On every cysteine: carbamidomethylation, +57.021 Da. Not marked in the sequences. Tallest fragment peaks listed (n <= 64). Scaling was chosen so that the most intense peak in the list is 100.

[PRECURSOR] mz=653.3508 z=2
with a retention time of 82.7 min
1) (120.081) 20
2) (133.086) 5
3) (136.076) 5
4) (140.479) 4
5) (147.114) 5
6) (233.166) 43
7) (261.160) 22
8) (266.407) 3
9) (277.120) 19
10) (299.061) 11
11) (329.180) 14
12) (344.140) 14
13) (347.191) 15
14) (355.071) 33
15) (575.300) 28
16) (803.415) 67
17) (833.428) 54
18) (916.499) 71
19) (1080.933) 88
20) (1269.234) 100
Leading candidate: LFEILDDLEAK (very strong, 99%)
Molecular formula: C60H96N12O20; Theoretical neutral mass: 1304.6864 Da; Mass error: +0.5 ppm; Explained intensity: 49%; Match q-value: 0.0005; Protein's organism: Chlamydomonas reinhardtii
Explained peaks: F immonium at 120.081, y1 at 147.114, a2 at 233.166, b2 at 261.160, int(FE) at 277.120, y3-H2O at 329.180, y3 at 347.191, y5 at 575.300, y7 at 803.415, y8 at 916.499

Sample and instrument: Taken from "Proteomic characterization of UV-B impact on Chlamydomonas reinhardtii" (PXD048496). Derived from Chlamydomonas reinhardtii. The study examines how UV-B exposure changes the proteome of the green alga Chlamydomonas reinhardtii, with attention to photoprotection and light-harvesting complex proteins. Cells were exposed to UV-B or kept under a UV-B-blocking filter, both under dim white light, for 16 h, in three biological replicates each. Experimental condition: material: cells, membrane-enriched pellet; treatment: UV-B; time: 16 h; medium: High Salt Medium. Digested with trypsin. What were the spectra measured on? Q Exactive HF.